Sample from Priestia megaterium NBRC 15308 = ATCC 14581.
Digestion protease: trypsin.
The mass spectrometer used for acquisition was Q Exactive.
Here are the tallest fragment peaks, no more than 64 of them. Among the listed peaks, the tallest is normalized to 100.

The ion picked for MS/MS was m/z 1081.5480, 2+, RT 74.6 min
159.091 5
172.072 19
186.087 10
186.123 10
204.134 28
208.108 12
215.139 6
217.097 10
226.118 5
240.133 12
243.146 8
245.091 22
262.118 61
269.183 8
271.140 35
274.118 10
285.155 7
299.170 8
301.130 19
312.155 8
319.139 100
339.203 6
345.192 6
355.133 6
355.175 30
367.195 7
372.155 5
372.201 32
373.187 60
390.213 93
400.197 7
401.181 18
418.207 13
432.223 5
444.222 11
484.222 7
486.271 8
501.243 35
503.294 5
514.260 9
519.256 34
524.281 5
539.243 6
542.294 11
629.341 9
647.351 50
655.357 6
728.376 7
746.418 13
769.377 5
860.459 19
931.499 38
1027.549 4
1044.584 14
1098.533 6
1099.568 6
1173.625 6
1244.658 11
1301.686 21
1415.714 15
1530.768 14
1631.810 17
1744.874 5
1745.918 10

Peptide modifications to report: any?
No.

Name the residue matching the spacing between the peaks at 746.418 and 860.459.
The separation is 114.041, consistent with asparagine (N) at residue mass 114.043.

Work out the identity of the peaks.
y2 (204.134); y3 (390.213); y4 (519.256); y5 (647.351); y6 (746.418); y7 (860.459); y8 (931.499); y9 (1044.584); y10 (1173.625); y11 (1244.658); y12 (1301.686); y13 (1415.714); y14 (1530.768); y15 (1631.810); y16 (1744.874); b2 (262.118); b3 (319.139); b4 (418.207); y2-H2O (186.123); y3-H2O (372.201); y3-NH3 (373.187); y4-H2O (501.243); y5-H2O (629.341); y9-NH3 (1027.549); b2-NH3 (245.091); b3-H2O (301.130); b4-H2O (400.197); b4-NH3 (401.181); b5-NH3 (514.260); NG internal (172.072); AN internal (186.087); LT internal (215.139); NGV internal (271.140); ANV internal (285.155); IAN internal (299.170); KEW internal (444.222); imm(W) (159.091)

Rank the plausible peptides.
FNGVLTDNGAEIANVKEWGK
Estimated probability: 0.99
Next best: -